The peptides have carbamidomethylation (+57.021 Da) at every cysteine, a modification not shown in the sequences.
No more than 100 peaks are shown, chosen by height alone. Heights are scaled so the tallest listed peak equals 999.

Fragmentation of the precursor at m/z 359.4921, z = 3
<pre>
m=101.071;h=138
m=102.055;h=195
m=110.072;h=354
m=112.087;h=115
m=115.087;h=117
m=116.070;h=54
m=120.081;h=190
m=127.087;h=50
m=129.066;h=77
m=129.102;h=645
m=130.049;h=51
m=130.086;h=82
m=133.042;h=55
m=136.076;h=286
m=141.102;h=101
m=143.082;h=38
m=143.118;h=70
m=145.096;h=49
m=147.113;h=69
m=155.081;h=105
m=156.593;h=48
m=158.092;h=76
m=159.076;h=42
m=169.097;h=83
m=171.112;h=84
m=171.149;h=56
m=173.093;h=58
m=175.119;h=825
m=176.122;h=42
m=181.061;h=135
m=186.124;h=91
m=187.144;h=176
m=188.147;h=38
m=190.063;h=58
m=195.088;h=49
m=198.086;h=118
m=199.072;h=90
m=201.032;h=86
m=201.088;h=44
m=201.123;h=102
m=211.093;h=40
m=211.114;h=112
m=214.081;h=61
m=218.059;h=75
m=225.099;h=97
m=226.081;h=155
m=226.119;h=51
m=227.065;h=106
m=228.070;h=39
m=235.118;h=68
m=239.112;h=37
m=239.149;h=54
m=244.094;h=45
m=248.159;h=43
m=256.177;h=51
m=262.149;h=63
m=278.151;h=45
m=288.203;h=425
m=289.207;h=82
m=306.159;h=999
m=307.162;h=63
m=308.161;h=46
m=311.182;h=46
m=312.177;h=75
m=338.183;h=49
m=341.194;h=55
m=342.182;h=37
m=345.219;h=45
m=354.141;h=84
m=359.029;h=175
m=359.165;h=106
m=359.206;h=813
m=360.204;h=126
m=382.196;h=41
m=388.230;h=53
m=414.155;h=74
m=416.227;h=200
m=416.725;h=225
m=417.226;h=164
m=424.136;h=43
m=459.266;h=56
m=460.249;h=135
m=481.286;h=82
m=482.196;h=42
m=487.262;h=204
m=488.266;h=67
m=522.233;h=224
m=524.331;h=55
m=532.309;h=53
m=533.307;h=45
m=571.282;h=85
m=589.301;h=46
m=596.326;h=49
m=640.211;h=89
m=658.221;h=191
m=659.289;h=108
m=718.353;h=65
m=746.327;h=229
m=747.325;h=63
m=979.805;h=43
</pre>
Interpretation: IGCSHTDMR (confidence 0.99)
PTMs: only the fixed ones | Theoretical neutral mass: 1075.4539 Da | Explained intensity: 28% | Cleavages seen: 8 of 8 | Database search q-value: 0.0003 | Precursor neutral mass: 1075.454 Da
Peak identities: 175.12 -> y1+; 306.16 -> y2+; 211.09 -> y3++; 522.23 -> y4+; 659.29 -> y5+; 746.33 -> y6+; 482.20 -> y8++; 171.11 -> b2+; 158.09 -> y1-NH3+; 143.12 -> a2+; 354.14 -> int. HTD; 110.07 -> imm. H; 112.09 -> imm. R-NH3; 133.04 -> imm. C(cam); 176.12 -> y1+ 13C; 307.16 -> y2+ 13C; 747.33 -> y6+ 13C

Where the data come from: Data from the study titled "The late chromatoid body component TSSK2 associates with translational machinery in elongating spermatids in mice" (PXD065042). Taxon: Mus musculus. Sample details: strain: C57BL/6; material: testis lysate; treatment: anti-TSSK2 immunoprecipitation; extract: co-immunoprecipitation on Protein G beads. The enzyme used for digestion was trypsin. How were the spectra acquired? On Q Exactive HF, using HCD.